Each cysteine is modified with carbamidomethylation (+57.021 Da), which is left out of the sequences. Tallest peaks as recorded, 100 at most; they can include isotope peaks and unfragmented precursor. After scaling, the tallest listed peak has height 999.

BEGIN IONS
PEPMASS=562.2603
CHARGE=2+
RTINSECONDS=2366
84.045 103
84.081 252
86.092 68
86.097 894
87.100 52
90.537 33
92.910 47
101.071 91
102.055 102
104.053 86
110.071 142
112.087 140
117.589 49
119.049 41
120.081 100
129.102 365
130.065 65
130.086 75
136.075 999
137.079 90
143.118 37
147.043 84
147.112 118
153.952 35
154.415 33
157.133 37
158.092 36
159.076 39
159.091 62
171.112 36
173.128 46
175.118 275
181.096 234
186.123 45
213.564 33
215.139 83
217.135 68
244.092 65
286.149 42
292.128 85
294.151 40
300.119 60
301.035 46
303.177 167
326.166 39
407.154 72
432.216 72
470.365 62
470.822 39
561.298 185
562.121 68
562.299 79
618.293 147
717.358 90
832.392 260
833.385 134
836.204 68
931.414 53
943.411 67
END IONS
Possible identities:
* YQDVWEQR - 0.99
Modifications: none | Intensity explained: 41% | Bonds covered: 6 of 7 | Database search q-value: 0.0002 | Source protein: Glycosyl transferase, family 2 (NITMOv2_3872, A0A0K2GHC9) | Protein's organism: Nitrospira moscoviensis | Residues the ladder does not order: Y1-Q2
Marked peaks: 136.075 (imm Y), 175.118 (y1), 832.392 (y6), 303.177 (y2), 618.293 (y4), 112.087 (imm R-NH3), 84.045 (imm E-H2O), 102.055 (imm E), 101.071 (imm Q), 717.358 (y5), 137.079 (imm Y M+1), 292.128 (b2), 407.154 (b3), 432.216 (y3), 943.411 (y7-NH3), 159.091 (imm W), 286.149 (y2-NH3), 158.092 (y1-NH3)

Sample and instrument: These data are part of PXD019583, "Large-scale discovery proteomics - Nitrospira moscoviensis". Sample from Nitrospira moscoviensis. Conditions of this sample: run type: fraction series; strain: M-1; genome: NZ_CP011801.1; material: cells; medium: NOB mineral salts medium with nitrite; setting: membrane bioreactor, steady state; extract: soluble protein fraction, high pH reversed-phase fractionated; fraction: high pH fraction 3. Digestion of the proteins employed trypsin. Instrument used: Q Exactive.